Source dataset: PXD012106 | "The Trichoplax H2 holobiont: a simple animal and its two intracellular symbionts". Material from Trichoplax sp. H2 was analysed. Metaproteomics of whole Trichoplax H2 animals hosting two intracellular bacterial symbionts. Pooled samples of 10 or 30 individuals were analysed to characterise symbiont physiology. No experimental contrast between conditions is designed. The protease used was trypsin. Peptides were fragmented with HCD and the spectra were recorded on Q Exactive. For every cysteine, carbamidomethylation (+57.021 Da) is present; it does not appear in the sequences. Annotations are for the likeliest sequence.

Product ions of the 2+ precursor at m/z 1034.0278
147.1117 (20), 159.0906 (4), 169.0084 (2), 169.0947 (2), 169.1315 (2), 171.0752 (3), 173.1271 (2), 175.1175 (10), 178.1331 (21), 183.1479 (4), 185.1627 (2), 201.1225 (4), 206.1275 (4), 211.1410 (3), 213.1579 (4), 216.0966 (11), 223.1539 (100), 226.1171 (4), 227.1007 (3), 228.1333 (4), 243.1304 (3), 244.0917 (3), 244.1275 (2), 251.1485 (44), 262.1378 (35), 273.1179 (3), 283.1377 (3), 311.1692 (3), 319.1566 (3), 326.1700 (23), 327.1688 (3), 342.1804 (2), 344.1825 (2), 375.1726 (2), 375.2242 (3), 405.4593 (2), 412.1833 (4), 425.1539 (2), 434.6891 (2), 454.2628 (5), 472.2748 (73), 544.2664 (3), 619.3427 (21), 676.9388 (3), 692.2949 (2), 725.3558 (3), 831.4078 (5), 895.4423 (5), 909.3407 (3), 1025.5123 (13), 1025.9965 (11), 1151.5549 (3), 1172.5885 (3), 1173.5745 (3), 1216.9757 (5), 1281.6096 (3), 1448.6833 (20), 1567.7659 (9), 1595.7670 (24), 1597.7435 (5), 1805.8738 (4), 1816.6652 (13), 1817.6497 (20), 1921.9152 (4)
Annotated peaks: 147.11 (y1), 173.13 (internal TV-CO), 183.15 (internal PL-CO), 201.12 (internal TV), 211.14 (internal PL), 216.10 (b2), 244.13 (y2-H2O), 262.14 (y2), 273.12 (b3), 326.17 (internal PLD), 342.18 (internal PLM), 375.22 (y3), 454.26 (y4-H2O), 472.27 (y4), 544.27 (b6), 619.34 (y5), 831.41 (b8), 895.44 (y7), 1025.51 (parent-NH3++), 1172.59 (b11), 1448.68 (b13), 1567.77 (a14), 1595.77 (b14), 1805.87 (b16)
Call: NTGATVMRPLMFEFPLDK
ID confidence: confident, 99%
Other candidates: none close
Molecular formula: C93H147N23O26S2; Precursor error: +3.9 ppm; Share of listed intensity explained: 48%; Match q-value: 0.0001; Neutral mass: 2066.041 Da; Order not fixed by the main ion series: N1-T2, A4-V6, M7-R8, P9-M11, F12-E13